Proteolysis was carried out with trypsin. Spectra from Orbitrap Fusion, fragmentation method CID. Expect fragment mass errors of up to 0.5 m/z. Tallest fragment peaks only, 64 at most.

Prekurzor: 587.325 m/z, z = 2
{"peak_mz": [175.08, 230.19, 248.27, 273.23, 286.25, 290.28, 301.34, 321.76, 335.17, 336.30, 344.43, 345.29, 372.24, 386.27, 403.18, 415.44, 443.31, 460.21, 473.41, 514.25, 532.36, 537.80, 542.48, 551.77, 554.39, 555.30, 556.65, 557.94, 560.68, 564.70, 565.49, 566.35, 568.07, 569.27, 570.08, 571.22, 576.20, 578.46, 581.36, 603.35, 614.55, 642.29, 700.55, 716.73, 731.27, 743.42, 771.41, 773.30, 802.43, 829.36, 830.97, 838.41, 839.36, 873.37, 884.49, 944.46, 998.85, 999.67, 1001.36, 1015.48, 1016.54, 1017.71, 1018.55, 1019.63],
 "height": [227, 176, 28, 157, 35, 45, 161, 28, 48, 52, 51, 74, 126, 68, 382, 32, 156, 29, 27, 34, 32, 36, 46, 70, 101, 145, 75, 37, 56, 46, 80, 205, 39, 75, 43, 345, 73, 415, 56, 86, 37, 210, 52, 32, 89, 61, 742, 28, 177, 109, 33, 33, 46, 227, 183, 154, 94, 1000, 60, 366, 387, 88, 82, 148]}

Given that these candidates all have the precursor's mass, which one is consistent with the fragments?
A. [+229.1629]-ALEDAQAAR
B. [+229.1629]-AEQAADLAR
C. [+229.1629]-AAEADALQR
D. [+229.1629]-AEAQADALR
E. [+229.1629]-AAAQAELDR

[+229.1629]-AAAQAELDR, choice E.

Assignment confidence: 99%
Labelled peaks:
b8: 999.67
b6: 771.41
precursor-H2O++: 578.46
y3: 403.18
b4: 571.22
y8: 873.37
y1: 175.08
b5: 642.29
b7: 884.49
y7: 802.43
b1: 301.34
a1: 273.23
b3: 443.31
b2: 372.24
b4-NH3: 554.39
y6: 731.27
y5: 603.35
y3-NH3: 386.27
a6: 743.42
y2: 290.28
y4-H2O: 514.25
y4: 532.36